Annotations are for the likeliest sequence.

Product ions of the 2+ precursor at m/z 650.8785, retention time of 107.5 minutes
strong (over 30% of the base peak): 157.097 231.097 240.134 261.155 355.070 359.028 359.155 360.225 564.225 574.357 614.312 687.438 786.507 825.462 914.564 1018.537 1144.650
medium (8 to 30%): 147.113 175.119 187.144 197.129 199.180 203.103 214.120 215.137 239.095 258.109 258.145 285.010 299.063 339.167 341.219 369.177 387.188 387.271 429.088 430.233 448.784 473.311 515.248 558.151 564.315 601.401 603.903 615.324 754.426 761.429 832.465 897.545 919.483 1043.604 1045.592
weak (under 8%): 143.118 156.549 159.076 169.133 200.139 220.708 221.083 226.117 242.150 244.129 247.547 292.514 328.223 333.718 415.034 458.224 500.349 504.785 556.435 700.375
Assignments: 147.113 y1 +K, 261.155 y2 +N, 360.225 y3 +V, 473.311 y4 +L, 574.357 y5 +T, 687.438 y6 +L, 786.507 y7 +V, 914.564 y8 +Q, 1043.604 y9 +E, 1144.650 y10 +T, 157.097 b1 +(carb)-I, 258.145 b2 +T, 387.188 b3 +E, 515.248 b4 +Q, 614.312 b5 +V, 244.129 y2-NH3, 897.545 y8-NH3, 448.784 y8-H2O++, 564.315 y10-NH3++, 240.134 b2-H2O, 369.177 b3-H2O, 187.144 int(LT-CO), 197.129 int(LT-H2O), 203.103 int(TE-CO), 214.120 int(VN), 215.137 int(LT), 231.097 int(TE), 258.109 int(EQ), 328.223 int(LTL), 341.219 int(QVL), 359.155 int(TEQ), 458.224 int(TEQV)
Leading candidate: (carb)-ITEQVLTLVNK, firm
Monoisotopic mass: 1299.7398 Da | Precursor mass error: +2.0 ppm | Intensity explained: 59% | Bonds covered: 10 of 10 | Source protein: Dolichyl-diphosphooligosaccharide--protein glycosyltransferase subunit 1 (RPN1, P04843) | Location: 478-488 | Measured neutral mass: 1299.742 Da

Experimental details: Origin (species): Homo sapiens. Sample details: strain: NB4; material: cells; medium: RPMI-1640; method: label-free nanoLC-MS/MS, Q Exactive, Top10 HCD. Fragmentation type: HCD.